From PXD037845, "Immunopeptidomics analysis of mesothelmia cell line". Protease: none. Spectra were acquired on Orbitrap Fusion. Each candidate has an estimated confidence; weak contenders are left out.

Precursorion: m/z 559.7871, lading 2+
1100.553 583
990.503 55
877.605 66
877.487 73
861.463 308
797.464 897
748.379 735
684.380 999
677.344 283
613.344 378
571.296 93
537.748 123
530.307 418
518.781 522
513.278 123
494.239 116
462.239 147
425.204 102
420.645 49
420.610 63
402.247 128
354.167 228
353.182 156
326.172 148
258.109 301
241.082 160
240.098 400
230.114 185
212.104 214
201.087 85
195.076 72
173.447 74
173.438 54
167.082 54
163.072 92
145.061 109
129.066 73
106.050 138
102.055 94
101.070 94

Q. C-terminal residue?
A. L/I (leucine or isoleucine).

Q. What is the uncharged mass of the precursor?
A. The expression (m/z − 1.00728) × 2 evaluates to 1117.560 Da.

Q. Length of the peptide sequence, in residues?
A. 9 amino acid residues.

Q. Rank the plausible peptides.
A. QEIAM[Oxidation]QNRL (confidence 0.99)

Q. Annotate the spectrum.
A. {"a1": 101.07, "Imm-E": 102.06, "a2": 230.11, "b2-H2O": 240.10, "b2-NH3": 241.08, "b2": 258.11, "b3-H2O": 353.18, "b3-NH3": 354.17, "y3": 402.25, "b4-NH3": 425.20, "b8^2+": 494.24, "y4-NH3": 513.28, "y4": 530.31, "y5-CH4SO": 613.34, "y5": 677.34, "y6-CH4SO": 684.38, "y6": 748.38, "y7-CH4SO": 797.46, "y7": 861.46, "y8": 990.50}

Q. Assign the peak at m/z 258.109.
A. The m/z 258.109 peak is b2, meaning the first 2 residues (QE), charge 1+.

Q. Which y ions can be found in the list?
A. y3, y4, y5, y6, y7 and y8.

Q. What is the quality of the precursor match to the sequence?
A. The theoretical value, m/z 559.7848, yields a relative error of +4.2 ppm.

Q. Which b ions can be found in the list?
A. b2 and b8.